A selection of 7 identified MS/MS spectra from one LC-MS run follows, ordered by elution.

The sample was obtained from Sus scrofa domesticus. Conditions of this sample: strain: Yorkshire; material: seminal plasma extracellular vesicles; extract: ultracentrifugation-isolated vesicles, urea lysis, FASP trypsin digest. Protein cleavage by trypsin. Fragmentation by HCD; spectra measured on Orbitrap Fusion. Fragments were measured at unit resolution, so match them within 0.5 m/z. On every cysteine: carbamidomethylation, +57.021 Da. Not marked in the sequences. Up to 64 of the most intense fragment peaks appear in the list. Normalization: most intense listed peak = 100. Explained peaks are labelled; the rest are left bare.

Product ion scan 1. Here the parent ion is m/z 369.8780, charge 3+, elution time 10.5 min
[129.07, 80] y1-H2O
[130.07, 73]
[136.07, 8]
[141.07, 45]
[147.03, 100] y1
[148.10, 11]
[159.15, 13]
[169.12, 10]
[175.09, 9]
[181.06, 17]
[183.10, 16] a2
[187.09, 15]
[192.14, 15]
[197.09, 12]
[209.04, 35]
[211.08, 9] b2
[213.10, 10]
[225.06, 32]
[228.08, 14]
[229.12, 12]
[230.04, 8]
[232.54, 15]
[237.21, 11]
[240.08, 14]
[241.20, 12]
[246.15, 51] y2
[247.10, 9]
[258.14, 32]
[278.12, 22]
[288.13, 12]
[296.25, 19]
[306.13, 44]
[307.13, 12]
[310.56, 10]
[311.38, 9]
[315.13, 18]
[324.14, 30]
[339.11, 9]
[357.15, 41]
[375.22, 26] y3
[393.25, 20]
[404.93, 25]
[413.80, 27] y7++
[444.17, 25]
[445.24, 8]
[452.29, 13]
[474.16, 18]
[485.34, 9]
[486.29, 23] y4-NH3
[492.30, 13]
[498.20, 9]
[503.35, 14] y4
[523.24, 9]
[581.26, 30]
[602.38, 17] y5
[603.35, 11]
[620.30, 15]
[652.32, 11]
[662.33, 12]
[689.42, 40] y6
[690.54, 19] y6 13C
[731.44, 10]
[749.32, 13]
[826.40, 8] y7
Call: LPAHSVQEVK, secure, 99%

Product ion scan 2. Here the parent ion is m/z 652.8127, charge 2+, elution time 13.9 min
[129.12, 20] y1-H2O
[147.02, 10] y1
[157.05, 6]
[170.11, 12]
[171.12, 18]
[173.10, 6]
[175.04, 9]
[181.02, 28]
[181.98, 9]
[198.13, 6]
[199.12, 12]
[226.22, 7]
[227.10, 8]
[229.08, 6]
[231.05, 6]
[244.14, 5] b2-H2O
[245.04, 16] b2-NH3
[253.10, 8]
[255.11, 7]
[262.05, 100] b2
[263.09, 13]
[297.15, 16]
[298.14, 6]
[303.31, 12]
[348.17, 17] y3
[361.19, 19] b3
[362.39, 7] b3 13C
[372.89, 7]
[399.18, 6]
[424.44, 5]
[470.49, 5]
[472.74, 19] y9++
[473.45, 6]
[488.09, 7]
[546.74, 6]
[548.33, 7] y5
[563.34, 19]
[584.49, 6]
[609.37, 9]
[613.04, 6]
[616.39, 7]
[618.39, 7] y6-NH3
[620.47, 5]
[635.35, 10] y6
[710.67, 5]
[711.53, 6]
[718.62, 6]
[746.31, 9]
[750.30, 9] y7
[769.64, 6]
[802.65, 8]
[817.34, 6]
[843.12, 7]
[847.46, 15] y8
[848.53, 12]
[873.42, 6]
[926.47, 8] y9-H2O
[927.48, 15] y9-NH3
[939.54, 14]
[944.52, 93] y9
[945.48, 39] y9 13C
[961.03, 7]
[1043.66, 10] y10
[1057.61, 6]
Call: NM(ox)VPPDSSLNSK, secure, 99%

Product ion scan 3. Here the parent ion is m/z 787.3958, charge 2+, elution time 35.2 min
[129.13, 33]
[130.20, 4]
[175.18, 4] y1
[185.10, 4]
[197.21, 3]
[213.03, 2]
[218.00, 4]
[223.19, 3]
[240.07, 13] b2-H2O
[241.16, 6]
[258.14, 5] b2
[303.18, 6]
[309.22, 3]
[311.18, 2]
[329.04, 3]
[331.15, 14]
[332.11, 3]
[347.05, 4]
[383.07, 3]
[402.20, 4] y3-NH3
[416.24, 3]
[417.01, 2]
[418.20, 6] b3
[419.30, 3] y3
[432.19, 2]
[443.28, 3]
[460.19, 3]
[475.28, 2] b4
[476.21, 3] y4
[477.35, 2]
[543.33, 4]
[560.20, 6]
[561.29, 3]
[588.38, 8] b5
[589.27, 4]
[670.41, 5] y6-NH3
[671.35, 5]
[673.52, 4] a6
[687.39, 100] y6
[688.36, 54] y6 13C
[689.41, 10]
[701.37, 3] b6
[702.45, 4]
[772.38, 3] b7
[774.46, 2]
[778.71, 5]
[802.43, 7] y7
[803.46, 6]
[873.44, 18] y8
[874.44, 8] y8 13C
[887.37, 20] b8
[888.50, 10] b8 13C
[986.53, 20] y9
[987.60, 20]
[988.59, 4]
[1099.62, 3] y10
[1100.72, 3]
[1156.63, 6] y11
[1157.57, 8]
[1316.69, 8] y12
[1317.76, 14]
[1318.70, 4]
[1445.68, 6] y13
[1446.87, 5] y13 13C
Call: KECGILADPNGPFR, secure, 99%

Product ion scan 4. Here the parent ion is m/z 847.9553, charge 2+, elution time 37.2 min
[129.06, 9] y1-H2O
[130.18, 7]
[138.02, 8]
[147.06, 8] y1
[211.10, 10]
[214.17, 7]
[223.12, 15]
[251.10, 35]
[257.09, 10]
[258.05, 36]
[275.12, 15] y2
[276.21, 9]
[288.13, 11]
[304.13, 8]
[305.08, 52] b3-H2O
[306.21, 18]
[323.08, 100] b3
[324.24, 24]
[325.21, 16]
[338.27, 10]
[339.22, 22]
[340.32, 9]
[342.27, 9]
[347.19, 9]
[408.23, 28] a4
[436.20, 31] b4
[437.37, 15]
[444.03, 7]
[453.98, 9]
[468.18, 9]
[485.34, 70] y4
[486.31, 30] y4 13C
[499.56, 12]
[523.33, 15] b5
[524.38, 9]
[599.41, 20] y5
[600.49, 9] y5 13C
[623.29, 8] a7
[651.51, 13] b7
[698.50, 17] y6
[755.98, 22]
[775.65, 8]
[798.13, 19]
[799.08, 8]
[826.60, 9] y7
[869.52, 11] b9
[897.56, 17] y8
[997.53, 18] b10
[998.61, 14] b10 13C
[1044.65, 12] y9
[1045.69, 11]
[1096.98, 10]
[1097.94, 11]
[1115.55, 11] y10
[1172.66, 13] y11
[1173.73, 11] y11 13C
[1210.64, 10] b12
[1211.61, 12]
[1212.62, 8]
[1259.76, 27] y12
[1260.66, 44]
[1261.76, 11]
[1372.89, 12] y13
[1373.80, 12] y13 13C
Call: GQHLSGAFAQVNPLQK, secure, 99%

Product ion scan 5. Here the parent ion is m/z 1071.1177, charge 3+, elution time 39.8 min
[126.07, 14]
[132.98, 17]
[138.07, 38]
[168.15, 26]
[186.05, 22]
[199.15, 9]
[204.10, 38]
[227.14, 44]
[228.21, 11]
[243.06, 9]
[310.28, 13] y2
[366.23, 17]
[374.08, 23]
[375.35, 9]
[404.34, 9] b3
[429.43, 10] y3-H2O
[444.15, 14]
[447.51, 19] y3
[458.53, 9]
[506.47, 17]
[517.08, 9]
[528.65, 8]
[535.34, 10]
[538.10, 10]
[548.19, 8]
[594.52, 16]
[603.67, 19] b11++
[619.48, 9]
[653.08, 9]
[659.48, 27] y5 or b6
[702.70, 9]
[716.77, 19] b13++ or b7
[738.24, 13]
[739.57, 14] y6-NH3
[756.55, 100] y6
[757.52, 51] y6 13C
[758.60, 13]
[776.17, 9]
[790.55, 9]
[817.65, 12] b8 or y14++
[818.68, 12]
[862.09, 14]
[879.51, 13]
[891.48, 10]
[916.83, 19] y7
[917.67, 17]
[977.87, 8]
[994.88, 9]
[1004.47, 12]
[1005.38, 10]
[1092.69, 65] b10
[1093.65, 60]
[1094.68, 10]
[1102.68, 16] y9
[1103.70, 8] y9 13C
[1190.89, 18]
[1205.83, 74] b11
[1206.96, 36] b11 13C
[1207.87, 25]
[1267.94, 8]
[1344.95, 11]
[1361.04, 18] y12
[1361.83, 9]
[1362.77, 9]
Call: SCRPASGTCDLPEFCLGNSGECPPDHYK, probable, 90%

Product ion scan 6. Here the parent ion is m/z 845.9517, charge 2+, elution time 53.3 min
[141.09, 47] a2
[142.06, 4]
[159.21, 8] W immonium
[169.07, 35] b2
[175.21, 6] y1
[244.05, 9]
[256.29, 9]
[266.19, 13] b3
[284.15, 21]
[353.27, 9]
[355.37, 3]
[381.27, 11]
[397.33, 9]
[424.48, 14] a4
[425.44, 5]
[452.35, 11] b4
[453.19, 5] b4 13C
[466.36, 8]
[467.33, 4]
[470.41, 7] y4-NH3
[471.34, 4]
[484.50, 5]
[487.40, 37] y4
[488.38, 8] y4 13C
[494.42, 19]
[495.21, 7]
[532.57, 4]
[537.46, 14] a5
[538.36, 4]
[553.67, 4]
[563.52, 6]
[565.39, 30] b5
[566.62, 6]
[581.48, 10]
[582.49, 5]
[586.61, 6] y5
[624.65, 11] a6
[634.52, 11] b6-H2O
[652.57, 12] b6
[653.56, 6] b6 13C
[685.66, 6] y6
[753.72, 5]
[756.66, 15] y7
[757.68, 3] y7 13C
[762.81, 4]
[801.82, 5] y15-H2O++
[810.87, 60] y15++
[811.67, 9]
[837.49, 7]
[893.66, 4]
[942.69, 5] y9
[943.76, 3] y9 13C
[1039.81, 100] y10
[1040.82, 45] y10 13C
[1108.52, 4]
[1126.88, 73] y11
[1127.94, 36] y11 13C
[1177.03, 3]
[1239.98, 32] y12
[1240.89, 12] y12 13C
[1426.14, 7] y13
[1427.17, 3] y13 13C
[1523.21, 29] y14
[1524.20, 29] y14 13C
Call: APPWLSPGEAVVPSQR, secure, 99%

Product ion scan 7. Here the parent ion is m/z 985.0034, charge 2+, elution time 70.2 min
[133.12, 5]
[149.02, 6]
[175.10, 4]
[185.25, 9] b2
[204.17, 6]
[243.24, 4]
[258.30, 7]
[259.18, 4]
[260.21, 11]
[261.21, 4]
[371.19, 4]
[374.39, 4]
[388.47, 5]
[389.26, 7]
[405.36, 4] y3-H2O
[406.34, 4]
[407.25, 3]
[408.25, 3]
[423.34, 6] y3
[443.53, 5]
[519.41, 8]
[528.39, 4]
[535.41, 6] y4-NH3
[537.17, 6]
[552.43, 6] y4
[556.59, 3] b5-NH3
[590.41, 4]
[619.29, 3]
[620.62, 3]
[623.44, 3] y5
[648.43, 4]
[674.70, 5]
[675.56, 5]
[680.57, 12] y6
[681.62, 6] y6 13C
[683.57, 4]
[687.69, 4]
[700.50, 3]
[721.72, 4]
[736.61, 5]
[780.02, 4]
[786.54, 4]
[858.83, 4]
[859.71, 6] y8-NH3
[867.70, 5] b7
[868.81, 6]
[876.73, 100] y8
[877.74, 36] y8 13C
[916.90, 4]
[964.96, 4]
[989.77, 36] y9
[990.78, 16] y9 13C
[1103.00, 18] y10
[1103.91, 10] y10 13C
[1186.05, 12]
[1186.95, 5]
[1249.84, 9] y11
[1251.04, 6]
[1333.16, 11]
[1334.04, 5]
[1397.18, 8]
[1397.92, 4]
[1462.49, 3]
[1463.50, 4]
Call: LAMQEFM(ox)ILPVGAETFR, probable, 95%